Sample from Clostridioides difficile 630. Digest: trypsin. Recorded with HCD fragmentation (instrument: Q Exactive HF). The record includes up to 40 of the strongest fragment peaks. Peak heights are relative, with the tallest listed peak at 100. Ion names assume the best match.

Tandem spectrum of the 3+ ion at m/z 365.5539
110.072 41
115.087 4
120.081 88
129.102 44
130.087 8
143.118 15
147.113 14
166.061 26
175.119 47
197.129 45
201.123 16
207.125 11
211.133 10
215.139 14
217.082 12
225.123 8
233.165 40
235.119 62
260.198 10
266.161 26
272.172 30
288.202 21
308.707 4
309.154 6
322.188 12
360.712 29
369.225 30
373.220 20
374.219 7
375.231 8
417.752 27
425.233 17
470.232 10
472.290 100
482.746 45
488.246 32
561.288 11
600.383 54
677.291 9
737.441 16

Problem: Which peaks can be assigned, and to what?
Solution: {"y4": 472.290, "F immonium": 120.081, "int PH": 235.119, "y5": 600.383, "y1": 175.119, "int PV": 197.129, "H immonium": 110.072, "a2": 233.165, "y6++": 369.225, "b6++": 360.712, "y7++": 417.752, "int HK": 266.161, "y6": 737.441, "int VT": 201.123, "int PH-CO": 207.125, "y3": 375.231}

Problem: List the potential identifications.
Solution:
#1 IFPHKPVTR (confidence 0.99)

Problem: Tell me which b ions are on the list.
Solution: b6.

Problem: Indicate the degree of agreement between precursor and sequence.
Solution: The m/z calculates to 365.5538, so the error is +0.2 ppm.